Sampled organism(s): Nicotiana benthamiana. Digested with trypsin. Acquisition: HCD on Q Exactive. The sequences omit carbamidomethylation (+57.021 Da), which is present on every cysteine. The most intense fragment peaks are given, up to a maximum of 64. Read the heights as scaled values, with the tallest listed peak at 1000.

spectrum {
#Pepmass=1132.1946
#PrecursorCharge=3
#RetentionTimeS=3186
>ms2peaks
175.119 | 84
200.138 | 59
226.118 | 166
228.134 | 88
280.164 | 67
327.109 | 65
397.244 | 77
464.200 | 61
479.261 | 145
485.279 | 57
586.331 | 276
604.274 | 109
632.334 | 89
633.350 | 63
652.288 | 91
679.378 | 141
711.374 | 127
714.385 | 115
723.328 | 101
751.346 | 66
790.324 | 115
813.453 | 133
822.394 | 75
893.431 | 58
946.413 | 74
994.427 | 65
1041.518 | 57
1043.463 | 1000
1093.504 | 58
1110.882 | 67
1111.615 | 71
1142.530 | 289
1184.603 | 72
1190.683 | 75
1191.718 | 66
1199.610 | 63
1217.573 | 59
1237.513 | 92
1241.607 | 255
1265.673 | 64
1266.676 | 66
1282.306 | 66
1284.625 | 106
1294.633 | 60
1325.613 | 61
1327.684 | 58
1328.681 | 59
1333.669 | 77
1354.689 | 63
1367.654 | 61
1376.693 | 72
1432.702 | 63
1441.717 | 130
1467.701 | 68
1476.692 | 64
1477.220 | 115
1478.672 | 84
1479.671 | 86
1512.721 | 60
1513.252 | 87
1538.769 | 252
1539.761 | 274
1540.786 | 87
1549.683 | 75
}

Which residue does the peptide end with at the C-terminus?
K, that is, lysine.

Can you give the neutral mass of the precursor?
Mass (neutral) 3393.562 Da, computed as (m/z − 1.00728) × 3.

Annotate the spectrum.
{"a2": 200.138, "b2": 228.134, "internal PSIV": 397.244, "y4": 464.200, "b5": 604.274, "b6": 751.346, "y6": 790.324, "y8": 946.413, "b8": 994.427, "y9": 1043.463, "y10": 1142.530, "b10": 1237.513, "y11": 1241.607, "y12": 1354.689, "y13": 1441.717, "b12": 1478.672, "b12 isotope": 1479.671, "y14": 1538.769, "y14 isotope": 1539.761, "b13": 1549.683}

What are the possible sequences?
NIDNFFNENEQLAFCPSIVVPGVYYSDDK [confident, 99%]

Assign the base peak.
m/z 1043.463 = y9; the last 9 residues (PGVYYSDDK), charge 1+.

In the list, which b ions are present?
b2, b5, b6, b8, b10, b12 and b13.

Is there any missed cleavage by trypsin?
There are none.